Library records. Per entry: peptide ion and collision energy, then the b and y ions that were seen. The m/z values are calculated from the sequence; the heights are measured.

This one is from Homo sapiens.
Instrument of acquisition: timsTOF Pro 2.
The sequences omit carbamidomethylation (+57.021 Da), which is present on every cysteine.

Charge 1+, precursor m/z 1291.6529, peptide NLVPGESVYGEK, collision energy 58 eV
#1 (595.309,100%) y5
#2 (1177.610,96%) y11
#3 (965.457,91%) y9
#4 (682.341,84%) y6
#5 (496.240,51%) y4
#6 (796.420,36%) b8
#7 (1145.547,33%) b11
#8 (811.383,17%) y7
#9 (697.352,14%) b7
#10 (868.405,14%) y8
#11 (1064.526,14%) y10

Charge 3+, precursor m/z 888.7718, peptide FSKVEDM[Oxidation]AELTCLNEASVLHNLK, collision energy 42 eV
#1 (441.264,100%) y8++
#2 (462.271,94%) b4
#3 (624.383,94%) y5
#4 (1124.606,84%) y10
#5 (405.745,66%) y7++
#6 (699.364,58%) y12++
#7 (723.451,55%) y6
#8 (363.203,52%) b3
#9 (979.987,47%) y17++
#10 (634.297,45%) b11++
#11 (810.483,31%) y7
#12 (511.299,30%) y4
#13 (1267.588,24%) b11
#14 (706.341,23%) b6
#15 (1151.556,13%) y20++
#16 (881.520,12%) y8
#17 (924.413,11%) b8
#18 (1037.501,11%) y18++

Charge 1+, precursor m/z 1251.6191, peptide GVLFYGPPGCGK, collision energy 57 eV
#1 (637.334,100%) b6
#2 (672.313,92%) y7
#3 (615.292,52%) y6
#4 (982.445,30%) y9
#5 (421.186,24%) y4
#6 (518.239,21%) y5
#7 (1194.598,20%) y11
#8 (831.440,19%) b8
#9 (1048.492,19%) b10
#10 (1095.529,18%) y10
#11 (580.313,9%) b5
#12 (364.165,8%) y3
#13 (734.387,8%) b7
#14 (835.377,8%) y8
#15 (888.461,8%) b9

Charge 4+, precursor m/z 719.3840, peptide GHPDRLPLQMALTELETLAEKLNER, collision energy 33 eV
#1 (829.952,100%) y14++
#2 (195.088,88%) b2
#3 (659.383,87%) y5
#4 (486.777,83%) y8++
#5 (773.405,70%) b7
#6 (773.410,69%) y13++
#7 (836.946,66%) b15++
#8 (507.778,63%) b9++
#9 (601.822,63%) y10++
#10 (788.426,60%) y6
#11 (531.289,57%) y4
#12 (608.816,57%) b11++
#13 (1216.625,57%) b11
#14 (1545.812,55%) y13
#15 (537.301,51%) y9++
#16 (573.298,48%) b10++
#17 (418.204,45%) y3
#18 (430.235,43%) y7++
#19 (1315.722,40%) y11
#20 (951.991,36%) b17++
#21 (930.990,34%) y16++
#22 (658.364,31%) y11++
#23 (676.353,31%) b6
#24 (886.489,27%) b8
#25 (972.547,26%) y8
#26 (901.467,23%) b16++
#27 (1100.088,16%) y19++
#28 (715.882,13%) b13++
#29 (859.463,12%) y7
#30 (1014.548,12%) b9
#31 (1073.595,12%) y9
#32 (1202.638,12%) y10

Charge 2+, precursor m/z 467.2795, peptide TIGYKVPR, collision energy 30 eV
#1 (662.387,100%) b6
#2 (662.398,66%) y5
#3 (272.160,52%) b3
#4 (371.240,48%) y3
#5 (499.335,37%) y4
#6 (832.504,26%) y7
#7 (719.420,11%) y6

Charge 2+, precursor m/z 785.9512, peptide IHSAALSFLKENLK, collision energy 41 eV
#1 (251.150,100%) b2
#2 (978.562,88%) y8
#3 (593.341,85%) b6
#4 (409.219,82%) b4
#5 (1320.752,76%) y12
#6 (827.441,68%) b8
#7 (1091.646,65%) y9
#8 (503.282,62%) y4
#9 (1162.683,62%) y10
#10 (631.377,58%) y5
#11 (480.257,56%) b5
#12 (1233.720,39%) y11
#13 (744.461,23%) y6
#14 (338.182,17%) b3
#15 (1197.663,15%) b11